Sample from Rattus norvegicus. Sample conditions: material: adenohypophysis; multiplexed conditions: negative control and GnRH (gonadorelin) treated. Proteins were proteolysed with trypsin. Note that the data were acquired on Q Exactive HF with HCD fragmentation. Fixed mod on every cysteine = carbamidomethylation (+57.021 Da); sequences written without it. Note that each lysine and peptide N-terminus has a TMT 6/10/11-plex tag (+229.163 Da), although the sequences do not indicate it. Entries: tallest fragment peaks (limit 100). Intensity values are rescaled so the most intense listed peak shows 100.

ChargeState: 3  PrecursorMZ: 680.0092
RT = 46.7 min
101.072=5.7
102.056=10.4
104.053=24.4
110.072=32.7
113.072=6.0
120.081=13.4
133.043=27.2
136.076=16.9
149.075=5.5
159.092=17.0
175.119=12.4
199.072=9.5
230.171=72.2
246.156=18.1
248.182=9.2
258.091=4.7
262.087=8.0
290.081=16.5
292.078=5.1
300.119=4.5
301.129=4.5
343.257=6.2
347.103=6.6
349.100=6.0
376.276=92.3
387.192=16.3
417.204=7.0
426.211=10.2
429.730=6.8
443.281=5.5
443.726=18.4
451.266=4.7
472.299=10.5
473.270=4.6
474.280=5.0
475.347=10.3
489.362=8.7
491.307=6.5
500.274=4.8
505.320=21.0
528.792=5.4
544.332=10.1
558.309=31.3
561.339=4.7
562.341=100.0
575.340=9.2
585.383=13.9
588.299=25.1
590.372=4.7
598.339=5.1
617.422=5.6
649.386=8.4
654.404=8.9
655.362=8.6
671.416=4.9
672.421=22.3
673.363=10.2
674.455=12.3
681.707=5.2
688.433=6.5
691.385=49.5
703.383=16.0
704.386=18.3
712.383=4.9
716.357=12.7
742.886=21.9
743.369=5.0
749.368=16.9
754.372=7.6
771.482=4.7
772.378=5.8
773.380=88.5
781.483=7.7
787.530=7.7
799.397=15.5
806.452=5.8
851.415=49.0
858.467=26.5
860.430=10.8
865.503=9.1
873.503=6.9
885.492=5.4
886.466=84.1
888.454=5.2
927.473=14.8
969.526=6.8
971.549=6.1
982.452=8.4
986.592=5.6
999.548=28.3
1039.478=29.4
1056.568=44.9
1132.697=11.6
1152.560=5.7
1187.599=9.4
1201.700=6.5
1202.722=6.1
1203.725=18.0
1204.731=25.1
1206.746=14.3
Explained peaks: immonium Q = 101.07; immonium E = 102.06; immonium M = 104.05; immonium C(cam) = 133.04; immonium W = 159.09; intact tag = 230.17; int. CE-CO = 262.09; int. CE = 290.08; int. MC = 292.08; int. CEG = 347.10; int. GMC = 349.10; y1 = 376.28; y5-H2O++ = 417.20; y5++ = 426.21; b2 = 473.27; y2 = 505.32; y3-H2O = 544.33; y3 = 562.34; b3 = 588.30; y4 = 691.39; b4 = 716.36; b5 = 773.38; y5 = 851.42; a6 = 858.47; b6 = 886.47; a7 = 971.55; y6 = 982.45; b7 = 999.55; y7 = 1039.48; b8 = 1056.57; y8 = 1152.56; b9 = 1187.60
Best match: GWDQGLLGMCEGEK
Match confidence: 99%
Modified residues: only the fixed ones
Chemical formula: C82[13C]8H142N20[15N]2O27S2
Precursor mass error: -0.4 ppm
Matched intensity: 57%
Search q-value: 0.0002